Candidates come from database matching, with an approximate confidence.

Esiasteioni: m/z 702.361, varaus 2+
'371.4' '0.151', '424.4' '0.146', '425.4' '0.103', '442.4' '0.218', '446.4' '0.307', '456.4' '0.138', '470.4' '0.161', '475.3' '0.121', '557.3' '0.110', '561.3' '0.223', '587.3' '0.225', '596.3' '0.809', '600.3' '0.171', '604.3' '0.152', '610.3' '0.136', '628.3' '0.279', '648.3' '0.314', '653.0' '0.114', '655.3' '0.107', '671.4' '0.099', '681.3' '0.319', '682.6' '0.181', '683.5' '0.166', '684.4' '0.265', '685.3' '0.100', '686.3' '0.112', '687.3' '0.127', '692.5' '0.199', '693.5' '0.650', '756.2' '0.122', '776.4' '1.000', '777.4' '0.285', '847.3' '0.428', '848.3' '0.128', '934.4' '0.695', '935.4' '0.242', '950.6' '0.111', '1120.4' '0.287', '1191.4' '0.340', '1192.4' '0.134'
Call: LVAGESAAGSDSLAR
Conf.: very high, 99%
Modifications: none
Chemical formula: C57H98N18O23
Theoretical neutral mass: 1402.7052 Da
Intensity explained: 74%
Bond coverage: 8 of 14
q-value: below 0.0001
Neutral mass: 1402.707 Da
Order not fixed by the main ion series: L1-V2, G4-E5, A8-G9, S12-R15
Fragment annotation: y9++ = 424.4, y4 = 446.4, b5 = 470.4, b6 = 557.3, y5 = 561.3, y13++ = 596.3, a7 = 600.3, b7-H2O = 610.3, b7 = 628.3, y6 = 648.3, b8-H2O = 681.3, y7-H2O = 687.3, precursor-H2O++ = 693.5, b9 = 756.2, y8 = 776.4, y8 M+1 = 777.4, y9 = 847.3, y9 M+1 = 848.3, y10 = 934.4, y10 M+1 = 935.4, y12 = 1120.4, y13 = 1191.4, y13 M+1 = 1192.4

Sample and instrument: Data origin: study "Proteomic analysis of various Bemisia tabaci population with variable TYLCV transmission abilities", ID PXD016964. Organism(s): Bemisia tabaci. Experimental condition: material: whole adult insects; medium: cotton seedlings. The peptides come from proteins digested with trypsin. The mass spectrometer used for acquisition was LTQ Orbitrap Velos. Low-resolution MS/MS; allow 0.5 m/z on fragment masses.